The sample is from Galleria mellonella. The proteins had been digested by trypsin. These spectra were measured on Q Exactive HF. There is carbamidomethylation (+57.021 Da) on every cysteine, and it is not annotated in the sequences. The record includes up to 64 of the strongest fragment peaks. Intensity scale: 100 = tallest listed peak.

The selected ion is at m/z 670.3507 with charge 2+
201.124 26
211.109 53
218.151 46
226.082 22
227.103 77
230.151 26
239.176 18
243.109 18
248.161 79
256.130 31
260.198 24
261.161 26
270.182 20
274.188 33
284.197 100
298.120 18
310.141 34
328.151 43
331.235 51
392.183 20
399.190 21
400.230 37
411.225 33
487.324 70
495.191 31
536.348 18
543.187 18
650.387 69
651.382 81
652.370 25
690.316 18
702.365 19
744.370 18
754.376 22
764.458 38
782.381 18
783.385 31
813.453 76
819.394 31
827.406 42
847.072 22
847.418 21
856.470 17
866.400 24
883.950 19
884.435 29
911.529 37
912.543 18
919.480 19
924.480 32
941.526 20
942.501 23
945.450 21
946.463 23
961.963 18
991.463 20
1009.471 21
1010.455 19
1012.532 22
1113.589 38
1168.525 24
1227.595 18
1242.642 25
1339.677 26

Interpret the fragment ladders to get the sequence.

The precursor ion at m/z 670.3507 carries charge 2+, so its neutral mass is 1338.687 Da.

y fragments, read from the C-terminus, starting with one water and one proton (19.018):
y2 218.151: +199.133 = perhaps A + K (order unknown)
y3 331.235: +113.084 = L/I
y? 487.324: +156.089 = perhaps R, or G + V (order unknown)
y? 650.387: +163.063 = Y
y? 813.453: +163.066 = Y
y? 941.526: +128.073 = Q
y? 1242.642: +301.116 = perhaps D + W (order unknown)
From the end of the y ladder to the whole peptide (MH+): 97.05 = P

b ladder as read from the N-terminus, with a proton (1.007) as the base:
b2 227.103: +226.096 = perhaps E + P (order unknown)
b3 328.151: +101.048 = T
b4 399.190: +71.039 = A
b6 690.316: +291.126 = perhaps Q + Y (order unknown)
b? 1009.471: +319.155 = perhaps R + Y (order unknown)
From the last b ion to the whole peptide (MH+, less water): 312.21 = perhaps R + R

Joining the ladders at b 227.103 and y 1242.642: 129.04 = E

So far the sequence reads PETAQYY[156.089 Da]L[199.133 Da], with masses in place of the unread parts. Any L could be I.

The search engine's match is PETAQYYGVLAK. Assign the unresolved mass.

156.089 Da is GV, whose residues add up to 156.090.
199.133 Da is AK, whose residues add up to 199.132.
The peptide's calculated mass is 1338.682 Da.

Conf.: near certain
Identified fragments: {"201.124": "y2-NH3", "218.151": "y2", "227.103": "b2", "270.182": "internal GVL", "284.197": "internal VLA", "310.141": "b3-H2O", "328.151": "b3", "331.235": "y3", "399.190": "b4", "487.324": "y5", "650.387": "y6", "690.316": "b6", "813.453": "y7", "924.480": "y8-NH3", "941.526": "y8", "991.463": "b9-H2O", "1009.471": "b9", "1113.589": "y10", "1242.642": "y11"}